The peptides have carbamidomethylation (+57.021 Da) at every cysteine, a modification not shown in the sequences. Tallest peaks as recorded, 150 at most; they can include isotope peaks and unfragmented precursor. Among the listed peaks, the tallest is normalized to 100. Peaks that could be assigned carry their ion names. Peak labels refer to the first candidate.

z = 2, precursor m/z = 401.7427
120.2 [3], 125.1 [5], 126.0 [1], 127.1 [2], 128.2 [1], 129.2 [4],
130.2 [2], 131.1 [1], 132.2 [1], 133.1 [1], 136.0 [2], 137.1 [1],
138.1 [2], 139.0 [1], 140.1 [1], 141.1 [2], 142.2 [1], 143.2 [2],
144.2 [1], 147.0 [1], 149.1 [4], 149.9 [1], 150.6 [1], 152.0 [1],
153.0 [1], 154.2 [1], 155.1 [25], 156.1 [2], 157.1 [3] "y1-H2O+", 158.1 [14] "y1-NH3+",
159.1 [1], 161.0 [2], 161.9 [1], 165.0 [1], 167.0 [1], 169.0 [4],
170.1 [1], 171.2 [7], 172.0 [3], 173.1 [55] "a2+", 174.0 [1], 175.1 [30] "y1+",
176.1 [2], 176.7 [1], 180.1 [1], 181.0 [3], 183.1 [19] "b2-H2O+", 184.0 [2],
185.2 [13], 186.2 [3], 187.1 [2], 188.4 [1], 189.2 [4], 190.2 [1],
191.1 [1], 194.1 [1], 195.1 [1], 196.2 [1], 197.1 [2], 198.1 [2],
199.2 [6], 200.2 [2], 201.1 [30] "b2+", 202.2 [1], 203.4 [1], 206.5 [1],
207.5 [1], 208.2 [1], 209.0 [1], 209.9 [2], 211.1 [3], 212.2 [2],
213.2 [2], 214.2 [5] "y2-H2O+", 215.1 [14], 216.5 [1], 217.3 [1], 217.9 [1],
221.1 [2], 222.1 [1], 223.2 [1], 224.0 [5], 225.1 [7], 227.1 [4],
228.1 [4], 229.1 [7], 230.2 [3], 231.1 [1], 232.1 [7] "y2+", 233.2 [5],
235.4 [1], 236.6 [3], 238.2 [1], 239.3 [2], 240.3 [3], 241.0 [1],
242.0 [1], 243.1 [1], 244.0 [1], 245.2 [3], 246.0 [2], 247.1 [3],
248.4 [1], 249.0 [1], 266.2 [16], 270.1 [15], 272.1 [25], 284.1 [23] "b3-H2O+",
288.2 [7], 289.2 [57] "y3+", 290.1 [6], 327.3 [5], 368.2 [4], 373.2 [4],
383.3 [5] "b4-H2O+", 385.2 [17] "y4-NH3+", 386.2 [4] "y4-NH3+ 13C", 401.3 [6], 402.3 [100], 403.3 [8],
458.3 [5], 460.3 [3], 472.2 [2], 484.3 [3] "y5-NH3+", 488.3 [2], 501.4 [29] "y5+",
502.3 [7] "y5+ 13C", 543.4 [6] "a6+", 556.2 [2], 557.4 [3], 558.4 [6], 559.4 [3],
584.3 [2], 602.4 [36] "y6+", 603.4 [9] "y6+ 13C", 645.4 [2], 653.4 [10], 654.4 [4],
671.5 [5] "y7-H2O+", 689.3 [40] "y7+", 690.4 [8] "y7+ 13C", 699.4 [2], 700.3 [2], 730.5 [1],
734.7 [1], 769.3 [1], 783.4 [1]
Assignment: LSTVIGGR (confident)
PTMs: none; Chemical formula: C34H63N11O11; Calculated monoisotopic mass: 801.4709 Da; Bonds covered: 6 of 7; Protein: catalase (MSMEI_6071, I7GAC8); Residues: 109-116; Neutral mass: 801.471 Da; Residues whose order the peaks leave open: V4-I5

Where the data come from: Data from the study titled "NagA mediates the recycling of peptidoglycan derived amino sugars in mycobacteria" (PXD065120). Sample species: Mycolicibacterium smegmatis. enzyme=trypsin. What were the spectra measured on? Orbitrap Fusion. Low-resolution MS/MS; allow 0.5 m/z on fragment masses.